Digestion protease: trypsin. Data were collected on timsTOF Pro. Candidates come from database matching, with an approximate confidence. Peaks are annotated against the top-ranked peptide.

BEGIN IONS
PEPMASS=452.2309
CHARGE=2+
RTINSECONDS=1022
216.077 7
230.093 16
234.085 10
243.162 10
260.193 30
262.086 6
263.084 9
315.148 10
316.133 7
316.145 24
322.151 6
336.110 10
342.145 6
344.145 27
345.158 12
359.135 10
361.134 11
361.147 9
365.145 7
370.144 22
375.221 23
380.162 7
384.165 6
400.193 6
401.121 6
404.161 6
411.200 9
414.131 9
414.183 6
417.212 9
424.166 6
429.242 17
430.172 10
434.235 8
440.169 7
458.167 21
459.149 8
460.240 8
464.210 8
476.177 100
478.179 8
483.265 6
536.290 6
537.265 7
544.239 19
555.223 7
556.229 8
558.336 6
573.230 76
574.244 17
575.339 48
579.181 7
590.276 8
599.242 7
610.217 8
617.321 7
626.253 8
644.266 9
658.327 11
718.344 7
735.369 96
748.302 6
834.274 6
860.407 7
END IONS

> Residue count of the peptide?
Length: 8 residues.

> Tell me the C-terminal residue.
K = lysine.

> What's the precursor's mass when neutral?
By the relation M = (m/z − 1.00728) × 2, M is 902.447 Da.

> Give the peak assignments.
476.18 = internal C(cam)TVD; 735.37 = y6; 573.23 = internal PC(cam)TVD; 575.34 = y5; 260.19 = y2; 375.22 = y3; 359.14 = internal PC(cam)T; 430.17 = b4; 644.27 = b6; 626.25 = b6-H2O; 718.34 = y6-NH3

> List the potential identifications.
APC(cam)TVDIK 98%

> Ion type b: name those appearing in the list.
b4 and b6.

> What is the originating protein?
Beta-2-glycoprotein 1 (LOC116043043, A0A8C9YAD3, Sander lucioperca), residues 264 to 271.